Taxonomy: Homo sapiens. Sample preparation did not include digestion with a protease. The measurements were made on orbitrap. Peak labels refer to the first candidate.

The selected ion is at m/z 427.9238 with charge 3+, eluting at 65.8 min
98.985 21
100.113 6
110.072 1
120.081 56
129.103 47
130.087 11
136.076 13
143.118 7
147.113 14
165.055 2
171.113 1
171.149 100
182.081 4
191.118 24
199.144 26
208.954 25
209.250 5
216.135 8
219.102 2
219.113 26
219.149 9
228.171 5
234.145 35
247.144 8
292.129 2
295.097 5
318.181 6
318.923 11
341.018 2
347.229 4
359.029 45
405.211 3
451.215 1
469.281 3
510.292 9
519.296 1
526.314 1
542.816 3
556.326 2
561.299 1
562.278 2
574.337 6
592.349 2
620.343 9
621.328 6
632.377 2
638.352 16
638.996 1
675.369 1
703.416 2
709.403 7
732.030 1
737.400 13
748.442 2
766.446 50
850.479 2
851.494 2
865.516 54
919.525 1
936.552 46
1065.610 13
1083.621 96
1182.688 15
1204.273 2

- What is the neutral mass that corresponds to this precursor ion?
  Neutral mass: 1280.750 Da; formula: (m/z − 1.00728) × 3.

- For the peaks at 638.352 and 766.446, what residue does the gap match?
  The step is 128.094; lysine (K) has residue mass 128.095 and matches it.

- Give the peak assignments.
  immonium F (120.081), y1-18 (129.103), y1-17 (130.087), immonium Y (136.076), int. AV-28 (143.118), y1 (147.113), int. AV (171.113), a2 (171.149), int. FA-28 (191.118), b2 (199.144), y2-18 (216.135), int. FA (219.113), int. VF-28 (219.149), int. VK (228.171), y2 (234.145), int. VF (247.144), int. QY (292.129), int. VFA (318.181), y3 (347.229), int. QYI (405.211), y4 (510.292), int. VKQY (519.296), y5-18 (620.343), y5-17 (621.328), y5 (638.352), y6-18 (748.442), y6 (766.446), y7 (865.516), y8-17 (919.525), y8 (936.552), y9-18 (1065.610), y9 (1083.621), y10 (1182.688)

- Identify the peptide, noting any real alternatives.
  1. VVFAVKQYISK [very strong, 99%]

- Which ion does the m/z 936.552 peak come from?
  What appears at m/z 936.552 is y8, namely the last 8 residues (AVKQYISK), charge 1+.

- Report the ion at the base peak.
  That peak, m/z 171.149, is a2: the first 2 residues (VV), charge 1+, minus CO.

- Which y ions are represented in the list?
  y1, y2, y3, y4, y5, y6, y7, y8, y9 and y10.

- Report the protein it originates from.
  Vacuolar protein sorting-associated protein 45 (VPS45, Q9NRW7), residues 3 to 13.